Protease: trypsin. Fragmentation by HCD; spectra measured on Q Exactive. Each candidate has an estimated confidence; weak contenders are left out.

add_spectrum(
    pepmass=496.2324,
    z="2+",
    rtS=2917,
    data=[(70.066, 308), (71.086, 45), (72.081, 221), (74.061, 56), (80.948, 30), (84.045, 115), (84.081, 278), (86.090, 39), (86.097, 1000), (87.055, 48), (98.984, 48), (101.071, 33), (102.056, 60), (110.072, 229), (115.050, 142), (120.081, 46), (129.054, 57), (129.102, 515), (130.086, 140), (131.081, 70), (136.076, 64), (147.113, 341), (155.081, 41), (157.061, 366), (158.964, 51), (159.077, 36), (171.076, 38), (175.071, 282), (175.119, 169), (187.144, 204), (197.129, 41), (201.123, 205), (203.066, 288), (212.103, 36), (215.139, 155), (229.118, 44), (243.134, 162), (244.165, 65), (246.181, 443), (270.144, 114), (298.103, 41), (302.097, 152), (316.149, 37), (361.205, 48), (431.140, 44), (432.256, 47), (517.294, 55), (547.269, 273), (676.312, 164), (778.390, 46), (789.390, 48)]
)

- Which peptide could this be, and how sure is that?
  SDLEADDVK (high, 99%)

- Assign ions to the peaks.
  86.097 -> imm. L/I, 129.102 -> y1-H2O, 246.181 -> y2, 147.113 -> y1, 203.066 -> b2, 175.071 -> a2, 84.081 -> imm. K-NH3, 547.269 -> y5, 72.081 -> imm. V, 201.123 -> internal DL-CO, 676.312 -> y6, 243.134 -> internal LE, 215.139 -> internal LE-CO, 302.097 -> internal ADD, 130.086 -> y1-NH3, 84.045 -> imm. E-H2O, 102.056 -> imm. E, 789.390 -> y7, 361.205 -> y3, 229.118 -> internal DL, 431.140 -> internal EADD, 316.149 -> b3

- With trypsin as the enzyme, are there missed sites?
  Missed sites: 0.